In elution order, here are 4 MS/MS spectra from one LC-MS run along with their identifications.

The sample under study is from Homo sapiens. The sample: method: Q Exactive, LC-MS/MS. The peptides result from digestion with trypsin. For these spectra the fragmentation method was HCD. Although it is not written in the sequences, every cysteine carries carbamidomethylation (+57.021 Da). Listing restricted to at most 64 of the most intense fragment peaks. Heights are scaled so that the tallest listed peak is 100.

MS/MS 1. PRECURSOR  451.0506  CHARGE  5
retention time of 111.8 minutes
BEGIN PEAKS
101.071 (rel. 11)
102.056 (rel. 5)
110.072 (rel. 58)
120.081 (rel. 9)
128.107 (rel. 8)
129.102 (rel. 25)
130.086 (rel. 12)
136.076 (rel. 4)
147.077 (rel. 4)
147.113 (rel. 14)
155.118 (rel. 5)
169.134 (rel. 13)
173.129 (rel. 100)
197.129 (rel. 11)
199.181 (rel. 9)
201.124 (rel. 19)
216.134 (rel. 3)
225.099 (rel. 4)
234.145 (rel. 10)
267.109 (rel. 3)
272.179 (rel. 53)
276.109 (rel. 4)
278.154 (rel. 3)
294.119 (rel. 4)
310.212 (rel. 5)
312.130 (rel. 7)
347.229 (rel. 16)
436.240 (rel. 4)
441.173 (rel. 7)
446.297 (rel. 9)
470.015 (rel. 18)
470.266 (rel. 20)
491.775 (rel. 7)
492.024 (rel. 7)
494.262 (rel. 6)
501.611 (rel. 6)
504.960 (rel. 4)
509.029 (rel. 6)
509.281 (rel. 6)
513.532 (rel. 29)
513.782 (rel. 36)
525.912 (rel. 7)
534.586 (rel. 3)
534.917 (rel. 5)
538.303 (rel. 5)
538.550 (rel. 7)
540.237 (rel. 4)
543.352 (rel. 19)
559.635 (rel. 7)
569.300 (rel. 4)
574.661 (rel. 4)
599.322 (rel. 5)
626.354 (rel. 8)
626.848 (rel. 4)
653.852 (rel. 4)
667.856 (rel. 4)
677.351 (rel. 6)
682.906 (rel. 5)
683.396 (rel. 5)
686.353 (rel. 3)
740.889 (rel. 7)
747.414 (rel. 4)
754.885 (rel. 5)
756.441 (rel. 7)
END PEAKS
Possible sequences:
1. TVSSHEVFLQRLSSHPVLSK - highly likely, 90%
Precursor mass error: +2.0 ppm | Intensity explained: 60% | Stretches of unproven order: T1-V2, S3-V7, L9-H15
Explained peaks: y1 147.113 | y2 234.145 | y3 347.229 | y4 446.297 | y5 543.352 | y5^2+ 272.179 | y12^2+ 682.906 | y13^2+ 756.441 | b2 201.124 | y1-18 129.102 | y1-17 130.086 | y2-18 216.134 | a2 173.129 | internal PV-28 169.134 | internal PV 197.129 | internal SH 225.099 | internal HE 267.109 | internal SSH-18 294.119 | internal PVL 310.212 | internal SSH 312.130 | internal SSHE 441.173 | immonium Q 101.071 | immonium E 102.056 | immonium H 110.072 | immonium F 120.081

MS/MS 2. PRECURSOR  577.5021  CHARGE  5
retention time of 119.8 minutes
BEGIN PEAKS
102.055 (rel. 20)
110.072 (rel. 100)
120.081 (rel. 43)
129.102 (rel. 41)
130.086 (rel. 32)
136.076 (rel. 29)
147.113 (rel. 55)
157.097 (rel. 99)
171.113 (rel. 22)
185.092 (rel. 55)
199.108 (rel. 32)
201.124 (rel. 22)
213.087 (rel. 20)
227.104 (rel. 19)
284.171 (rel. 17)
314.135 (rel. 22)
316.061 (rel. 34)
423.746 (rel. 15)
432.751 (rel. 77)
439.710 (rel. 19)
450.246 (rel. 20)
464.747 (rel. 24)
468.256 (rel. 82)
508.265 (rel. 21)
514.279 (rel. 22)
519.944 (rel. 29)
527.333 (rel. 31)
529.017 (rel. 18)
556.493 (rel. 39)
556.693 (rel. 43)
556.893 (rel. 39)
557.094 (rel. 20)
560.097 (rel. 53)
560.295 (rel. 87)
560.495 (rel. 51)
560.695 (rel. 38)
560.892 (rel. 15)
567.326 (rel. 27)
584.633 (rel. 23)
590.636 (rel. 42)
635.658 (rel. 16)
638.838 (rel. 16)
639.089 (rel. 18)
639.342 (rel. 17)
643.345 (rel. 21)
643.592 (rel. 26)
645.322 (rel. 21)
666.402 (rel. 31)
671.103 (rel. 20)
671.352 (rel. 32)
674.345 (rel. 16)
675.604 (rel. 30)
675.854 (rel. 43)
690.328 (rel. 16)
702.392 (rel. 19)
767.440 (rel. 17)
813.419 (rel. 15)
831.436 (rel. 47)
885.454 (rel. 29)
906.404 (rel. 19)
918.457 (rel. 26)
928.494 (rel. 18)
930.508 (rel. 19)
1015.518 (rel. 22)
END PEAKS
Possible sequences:
1. SPEVLRAFDVPDAEAREHPTVVPSHK - highly likely, 90%
Precursor mass error: +2.3 ppm | Intensity explained: 59% | Stretches of unproven order: V4-D9, P11-D12, A13-H18, T20-V21, P23-S24
Explained peaks: y1 147.113 | y2 284.171 | y4 468.256 | y5 567.326 | y7 767.440 | y8^2+ 432.751 | y14^3+ 519.944 | y16^2+ 885.454 | y16^3+ 590.636 | y25^5+ 560.097 | b2 185.092 | b3 314.135 | b9 1015.518 | b9^2+ 508.265 | y1-18 129.102 | y1-17 130.086 | y4-18 450.246 | y8-18^2+ 423.746 | a2 157.097 | internal PT-28 171.113 | internal PT 199.108 | internal TV 201.124 | internal PD 213.087 | internal PE 227.104 | immonium E 102.055 | immonium H 110.072 | immonium F 120.081 | y25^5+ isotope 560.295 | y25^5+ 2nd isotope 560.495 | y25^5+ 3rd isotope 560.695

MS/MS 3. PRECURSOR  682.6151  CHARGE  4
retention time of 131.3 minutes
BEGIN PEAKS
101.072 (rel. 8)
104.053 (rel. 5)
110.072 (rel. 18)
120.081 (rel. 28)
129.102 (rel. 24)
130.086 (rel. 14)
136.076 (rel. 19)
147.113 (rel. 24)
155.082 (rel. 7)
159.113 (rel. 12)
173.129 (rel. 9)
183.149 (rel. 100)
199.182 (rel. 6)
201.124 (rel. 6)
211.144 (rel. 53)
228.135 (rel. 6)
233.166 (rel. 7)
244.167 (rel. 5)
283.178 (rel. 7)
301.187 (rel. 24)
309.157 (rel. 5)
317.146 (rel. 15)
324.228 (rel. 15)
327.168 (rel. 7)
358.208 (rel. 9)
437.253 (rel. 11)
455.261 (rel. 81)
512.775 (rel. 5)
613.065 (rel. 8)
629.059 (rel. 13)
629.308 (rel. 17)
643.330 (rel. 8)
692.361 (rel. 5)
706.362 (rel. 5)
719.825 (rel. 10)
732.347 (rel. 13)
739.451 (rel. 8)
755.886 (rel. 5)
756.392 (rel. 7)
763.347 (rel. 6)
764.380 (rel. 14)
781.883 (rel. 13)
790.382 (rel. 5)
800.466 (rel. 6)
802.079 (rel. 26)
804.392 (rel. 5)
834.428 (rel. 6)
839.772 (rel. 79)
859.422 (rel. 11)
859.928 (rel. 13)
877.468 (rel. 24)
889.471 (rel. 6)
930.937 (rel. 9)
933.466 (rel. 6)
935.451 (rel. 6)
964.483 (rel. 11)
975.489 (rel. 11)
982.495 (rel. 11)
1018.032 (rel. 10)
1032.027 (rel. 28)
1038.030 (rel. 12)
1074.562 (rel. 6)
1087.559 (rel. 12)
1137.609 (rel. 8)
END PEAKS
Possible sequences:
1. PIIIGRHAYGDQYRATDFVVPGPGK - almost certain, 99%
Precursor mass error: +0.7 ppm | Intensity explained: 65% | Stretches of unproven order: G5-A8, Y9-D17, P23-G24
Explained peaks: y1 147.113 | y3 301.187 | y4 358.208 | y5 455.261 | y5^2+ 228.135 | y8 800.466 | y17^2+ 935.451 | y21^3+ 764.380 | y22^3+ 802.079 | y23^3+ 839.772 | y24^3+ 877.468 | b2 211.144 | b3 324.228 | b17^2+ 964.483 | b17^3+ 643.330 | b18^2+ 1038.030 | b18^3+ 692.361 | y1-18 129.102 | y1-17 130.086 | y3-18 283.178 | a2 183.149 | internal PG 155.082 | internal PGPG 309.157 | immonium Q 101.072 | immonium H 110.072 | immonium F 120.081 | immonium Y 136.076

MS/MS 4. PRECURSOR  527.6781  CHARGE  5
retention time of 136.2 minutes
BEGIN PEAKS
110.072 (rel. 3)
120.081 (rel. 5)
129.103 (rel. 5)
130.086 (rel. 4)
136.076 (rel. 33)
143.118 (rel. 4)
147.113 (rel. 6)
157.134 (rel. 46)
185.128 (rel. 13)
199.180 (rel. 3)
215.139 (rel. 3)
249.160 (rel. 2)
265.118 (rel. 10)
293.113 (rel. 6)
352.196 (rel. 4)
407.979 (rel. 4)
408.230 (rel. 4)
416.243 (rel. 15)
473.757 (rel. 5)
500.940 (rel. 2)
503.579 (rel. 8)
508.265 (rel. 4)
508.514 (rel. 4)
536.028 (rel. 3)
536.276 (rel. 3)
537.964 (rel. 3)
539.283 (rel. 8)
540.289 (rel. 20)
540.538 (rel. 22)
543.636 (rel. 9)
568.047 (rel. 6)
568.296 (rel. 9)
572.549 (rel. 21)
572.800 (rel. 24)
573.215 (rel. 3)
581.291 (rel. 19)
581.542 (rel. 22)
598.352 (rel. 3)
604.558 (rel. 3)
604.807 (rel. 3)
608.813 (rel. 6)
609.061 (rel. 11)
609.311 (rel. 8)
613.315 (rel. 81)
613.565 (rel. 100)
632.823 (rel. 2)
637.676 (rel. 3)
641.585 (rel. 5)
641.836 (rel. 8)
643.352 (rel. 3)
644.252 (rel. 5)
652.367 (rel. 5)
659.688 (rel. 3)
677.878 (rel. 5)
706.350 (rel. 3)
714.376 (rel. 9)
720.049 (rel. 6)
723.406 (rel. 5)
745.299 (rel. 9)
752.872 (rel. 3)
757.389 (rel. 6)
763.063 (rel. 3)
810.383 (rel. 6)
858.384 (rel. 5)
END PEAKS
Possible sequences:
1. ALYETELADARRALDDTARERAK - highly likely, 90%
Precursor mass error: +0.7 ppm | Intensity explained: 22% | Stretches of unproven order: A1-L2, T5-E6, L7-D9, A10-D15, T17-A22
Explained peaks: y1 147.113 | y7^2+ 416.243 | y8^2+ 473.757 | y14^3+ 543.636 | y17^3+ 643.352 | y19^3+ 720.049 | y20^3+ 763.063 | b2 185.128 | y1-18 129.103 | y1-17 130.086 | a2 157.134 | immonium Y 136.076